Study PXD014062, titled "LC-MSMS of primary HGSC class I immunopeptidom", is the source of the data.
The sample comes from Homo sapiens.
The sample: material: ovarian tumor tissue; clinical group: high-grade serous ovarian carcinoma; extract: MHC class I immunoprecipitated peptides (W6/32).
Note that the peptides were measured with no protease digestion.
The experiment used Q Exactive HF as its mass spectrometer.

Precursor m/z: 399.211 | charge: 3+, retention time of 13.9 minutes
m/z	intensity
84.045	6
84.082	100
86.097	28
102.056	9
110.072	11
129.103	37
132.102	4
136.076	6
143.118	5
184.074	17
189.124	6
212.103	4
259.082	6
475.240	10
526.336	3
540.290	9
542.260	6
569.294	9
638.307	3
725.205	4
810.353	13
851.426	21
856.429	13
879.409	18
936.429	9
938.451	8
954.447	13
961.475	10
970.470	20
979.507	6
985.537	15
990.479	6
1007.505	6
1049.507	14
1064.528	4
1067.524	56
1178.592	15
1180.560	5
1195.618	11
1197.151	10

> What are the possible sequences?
{"KPNSERTGHGL": "confident"}

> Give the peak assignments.
imm E-H2O at 84.05 | imm K-NH3 at 84.08 | imm L/I at 86.10 | imm E at 102.06 | imm H at 110.07 | y1+ at 132.10 | y2+ at 189.12 | y8+ at 856.43 | y9+ at 970.47 | a9+ at 979.51 | b9-NH3+ at 990.48 | b9+ at 1007.51 | y10-H2O+ at 1049.51 | b10+ at 1064.53 | y10+ at 1067.52 | parent+ at 1195.62